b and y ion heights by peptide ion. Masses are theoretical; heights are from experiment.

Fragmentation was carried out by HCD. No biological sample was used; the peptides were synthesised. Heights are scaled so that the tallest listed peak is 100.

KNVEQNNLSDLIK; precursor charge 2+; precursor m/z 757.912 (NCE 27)
147.113 / 100 (y1)
243.145 / 28 (b2)
260.197 / 65 (y2)
342.214 / 41 (b3)
373.281 / 61 (y3)
414.204 / 8 (b7²⁺)
470.746 / 18 (b8²⁺)
471.256 / 32 (b4)
488.308 / 17 (y4)
514.262 / 9 (b9²⁺)
571.775 / 64 (b10²⁺)
575.340 / 38 (y5)
587.309 / 4 (y10²⁺)
599.315 / 86 (b5)
628.318 / 32 (b11²⁺)
636.843 / 10 (y11²⁺)
684.859 / 7 (b12²⁺)
688.424 / 17 (y6)
693.865 / 17 (y12²⁺)
713.358 / 10 (b6)
802.467 / 22 (y7)
827.401 / 12 (b7)
916.510 / 39 (y8)
940.485 / 18 (b8)
1027.517 / 25 (b9)
1044.568 / 44 (y9)
1142.544 / 72 (b10)
1173.611 / 69 (y10)
1255.628 / 63 (b11)
1272.679 / 50 (y11)
1368.712 / 50 (b12)
1386.722 / 58 (y12)

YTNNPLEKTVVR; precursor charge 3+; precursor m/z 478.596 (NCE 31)
175.119 / 20 (y1)
265.118 / 17 (b2)
274.187 / 11 (y2)
301.703 / 2 (y5²⁺)
366.224 / 1 (y6²⁺)
373.256 / 12 (y3)
422.766 / 8 (y7²⁺)
471.293 / 100 (y8²⁺)
474.303 / 45 (y4)
493.204 / 6 (b4)
528.314 / 35 (y9²⁺)
585.336 / 56 (y10²⁺)
590.257 / 3 (b5)
602.398 / 29 (y5)
635.859 / 87 (y11²⁺)
731.441 / 42 (y6)
844.525 / 16 (y7)
941.578 / 75 (y8)
1055.621 / 9 (y9)

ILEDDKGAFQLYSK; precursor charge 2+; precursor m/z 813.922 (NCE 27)
147.113 / 29 (y1)
227.175 / 91 (b2)
234.145 / 95 (y2)
356.218 / 17 (b3)
397.208 / 71 (y3)
471.245 / 19 (b4)
510.292 / 36 (y4)
521.290 / 10 (y9²⁺)
559.280 / 22 (b10²⁺)
578.803 / 21 (y10²⁺)
586.272 / 28 (b5)
615.822 / 14 (b11²⁺)
636.317 / 33 (y11²⁺)
638.351 / 21 (y5)
697.354 / 4 (b12²⁺)
700.838 / 100 (y12²⁺)
714.367 / 15 (b6)
740.870 / 3 (b13²⁺)
757.380 / 97 (y13²⁺)
771.388 / 9 (b7)
785.419 / 25 (y6)
842.425 / 18 (b8)
856.456 / 14 (y7)
913.478 / 88 (y8)
989.494 / 12 (b9)
1041.573 / 31 (y9)
1117.552 / 20 (b10)
1156.600 / 24 (y10)
1230.636 / 21 (b11)
1271.627 / 30 (y11)
1393.700 / 14 (b12)
1400.669 / 42 (y12)
1480.732 / 7 (b13)
1513.753 / 2 (y13)

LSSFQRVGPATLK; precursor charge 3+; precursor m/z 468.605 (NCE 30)
147.113 / 14 (y1)
201.123 / 10 (b2)
260.197 / 9 (y2)
265.171 / 1 (y5²⁺)
361.245 / 5 (y3)
421.266 / 1 (y8²⁺)
432.282 / 1 (y4)
485.296 / 8 (y9²⁺)
529.334 / 3 (y5)
558.830 / 11 (y10²⁺)
586.356 / 5 (y6)
602.346 / 64 (y11²⁺)
645.862 / 100 (y12²⁺)
685.424 / 3 (y7)
841.525 / 2 (y8)
969.584 / 2 (y9)
1144.611 / 5 (b11)